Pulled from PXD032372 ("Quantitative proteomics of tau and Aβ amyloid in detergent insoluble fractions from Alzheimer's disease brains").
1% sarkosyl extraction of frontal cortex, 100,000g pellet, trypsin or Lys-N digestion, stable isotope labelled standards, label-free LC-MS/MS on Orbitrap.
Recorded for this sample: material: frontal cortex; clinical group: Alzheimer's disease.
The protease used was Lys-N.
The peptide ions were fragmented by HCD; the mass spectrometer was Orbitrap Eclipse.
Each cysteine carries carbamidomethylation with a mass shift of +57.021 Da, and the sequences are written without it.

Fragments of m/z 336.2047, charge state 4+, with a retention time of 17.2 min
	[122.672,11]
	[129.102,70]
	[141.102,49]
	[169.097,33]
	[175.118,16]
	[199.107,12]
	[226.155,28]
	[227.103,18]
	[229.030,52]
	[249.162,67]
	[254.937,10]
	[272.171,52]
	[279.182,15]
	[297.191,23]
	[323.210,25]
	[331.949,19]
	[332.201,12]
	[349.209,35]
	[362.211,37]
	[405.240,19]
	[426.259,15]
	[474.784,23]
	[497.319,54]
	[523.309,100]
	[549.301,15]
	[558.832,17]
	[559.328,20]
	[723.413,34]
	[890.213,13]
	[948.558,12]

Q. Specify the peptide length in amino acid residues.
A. Length: 12 residues.

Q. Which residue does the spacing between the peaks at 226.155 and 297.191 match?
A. The interval measures 71.036 and matches alanine (A), residue mass 71.037.

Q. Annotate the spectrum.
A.
  175.118 y1
  272.171 y2
  497.319 y4
  249.162 y4++
  723.413 y6
  362.211 y6++
  426.259 y7++
  948.558 y8
  474.784 y8++
  523.309 y9++
  349.209 y9+++
  558.832 y10++
  405.240 y11+++
  226.155 b2
  297.191 b3
  279.182 b3-H2O
  331.949 p-NH3++++
  141.102 internal-PA-CO
  169.097 internal-PA
  199.107 internal-PE-CO
  227.103 internal-PE
  549.301 internal-PPKPE
  332.201 p-NH3++++ M+1

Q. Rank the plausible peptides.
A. KPAPPKPEPKPR
Confidence in the match: 90%
Other contenders: KPAPPKPEPRPK [10%]
More than one sequence is compatible with the scan.

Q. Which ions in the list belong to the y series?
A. y1, y2, y4, y6, y7, y8, y9, y10 and y11.

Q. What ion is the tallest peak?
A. The ion y9++ gives the peak at m/z 523.309; it corresponds to the last 9 residues (PPKPEPKPR), charge 2+.

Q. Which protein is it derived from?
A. High mobility group nucleosome-binding domain-containing protein 3 (HMGN3, Q15651), residues 33 to 44.

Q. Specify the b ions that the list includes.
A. b2 and b3.